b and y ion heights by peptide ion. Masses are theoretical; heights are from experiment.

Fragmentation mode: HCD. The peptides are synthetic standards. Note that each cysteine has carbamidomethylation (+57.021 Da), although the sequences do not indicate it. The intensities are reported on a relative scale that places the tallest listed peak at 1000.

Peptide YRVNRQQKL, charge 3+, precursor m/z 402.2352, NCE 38
132.102|400 y1
260.197|94 y2
320.172|577 b2
345.196|1000 b5^2+
409.225|718 b6^2+
419.240|106 b3
473.254|518 b7^2+
533.283|247 b4
537.302|306 b8^2+
689.384|200 b5
817.443|141 b6

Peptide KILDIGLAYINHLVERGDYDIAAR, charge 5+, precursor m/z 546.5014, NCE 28
159.100|22 y3^2+
175.119|133 y1
242.186|44 b2
246.156|111 y2
317.193|355 y3
320.705|44 b6^2+
430.277|89 y4
470.297|244 b4
505.595|89 y13^3+
543.609|67 y14^3+
581.304|289 y15^3+
583.381|67 b5
632.818|89 y11^2+
635.659|667 y16^3+
640.403|378 b6
659.338|1000 y17^3+
689.360|89 y12^2+
697.032|111 y18^3+
716.039|178 y19^3+
753.487|133 b7
757.889|111 y13^2+
767.074|444 b20^3+
814.911|200 y14^2+
871.453|111 y15^2+

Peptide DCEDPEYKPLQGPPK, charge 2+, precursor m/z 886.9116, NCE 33
147.113|246 y1
244.166|172 y2
276.065|506 b2
341.218|345 y3
398.240|327 y4
405.107|169 b3
520.134|220 b4
526.298|115 y5
627.348|890 y11^2+
684.862|123 y12^2+
736.435|1000 y7
746.230|92 b6
829.398|90 y14^2+
864.530|257 y8
909.293|87 b7
1027.594|261 y9
1156.636|86 y10
1253.689|705 y11

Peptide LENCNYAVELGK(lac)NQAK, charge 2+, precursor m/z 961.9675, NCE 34
147.113|93 y1
218.150|184 y2
243.134|398 b2
346.208|169 y3
357.177|229 b3
460.251|598 y4
660.367|248 y5
717.389|916 y6
830.473|613 y7
959.516|1000 y8
1058.584|757 y9
1129.621|901 y10
1292.684|283 y11
1406.727|192 y12

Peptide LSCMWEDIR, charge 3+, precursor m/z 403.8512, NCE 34
175.119|604 y1
201.123|45 b2
288.203|1000 y2
403.230|94 y3
425.200|52 y6^2+

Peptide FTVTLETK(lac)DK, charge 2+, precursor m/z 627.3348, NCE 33
147.113|108 y1
249.123|16 b2
262.140|123 y2
348.192|367 b3
403.219|20 y6^2+
449.239|28 b4
462.256|183 y3
562.324|25 b5
563.304|211 y4
691.366|11 b6
792.414|15 b7
805.430|7 y6
906.478|1000 y7